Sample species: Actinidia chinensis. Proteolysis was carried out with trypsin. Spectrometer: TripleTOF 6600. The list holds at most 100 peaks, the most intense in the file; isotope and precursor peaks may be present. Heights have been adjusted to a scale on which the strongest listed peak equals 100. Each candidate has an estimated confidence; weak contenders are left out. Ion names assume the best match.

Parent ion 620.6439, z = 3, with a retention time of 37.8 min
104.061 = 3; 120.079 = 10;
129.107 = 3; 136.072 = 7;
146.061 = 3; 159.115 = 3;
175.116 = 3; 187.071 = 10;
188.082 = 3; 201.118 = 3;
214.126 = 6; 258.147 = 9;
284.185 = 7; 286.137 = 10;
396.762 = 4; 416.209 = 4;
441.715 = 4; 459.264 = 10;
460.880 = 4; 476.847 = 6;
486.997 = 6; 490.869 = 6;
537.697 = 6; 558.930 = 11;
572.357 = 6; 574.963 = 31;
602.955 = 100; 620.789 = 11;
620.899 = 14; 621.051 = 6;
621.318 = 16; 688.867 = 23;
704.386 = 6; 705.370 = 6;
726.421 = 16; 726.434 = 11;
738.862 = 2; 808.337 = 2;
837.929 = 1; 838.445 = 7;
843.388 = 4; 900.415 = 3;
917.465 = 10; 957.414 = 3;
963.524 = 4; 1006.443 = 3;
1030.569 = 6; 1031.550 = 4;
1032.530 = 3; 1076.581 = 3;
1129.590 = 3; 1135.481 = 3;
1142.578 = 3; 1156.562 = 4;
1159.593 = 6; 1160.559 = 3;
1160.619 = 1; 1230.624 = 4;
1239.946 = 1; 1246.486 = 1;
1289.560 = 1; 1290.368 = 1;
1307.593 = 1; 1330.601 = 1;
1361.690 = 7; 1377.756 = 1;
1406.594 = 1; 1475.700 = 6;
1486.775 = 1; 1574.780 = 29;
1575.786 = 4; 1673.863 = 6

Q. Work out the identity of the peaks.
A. 917.465 = y7, 1030.569 = y8, 1159.593 = y9, 1230.624 = y10, 1361.690 = y11, 1475.700 = y12, 1574.780 = y13, 1673.863 = y14, 187.071 = b2, 286.137 = b3, 1142.578 = y9-NH3, 258.147 = a3, 120.079 = imm(F), 1575.786 = y13 13C

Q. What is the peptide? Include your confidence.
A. {"DAVVNMAEINFLC(cam)VHK": "near certain, 99%"}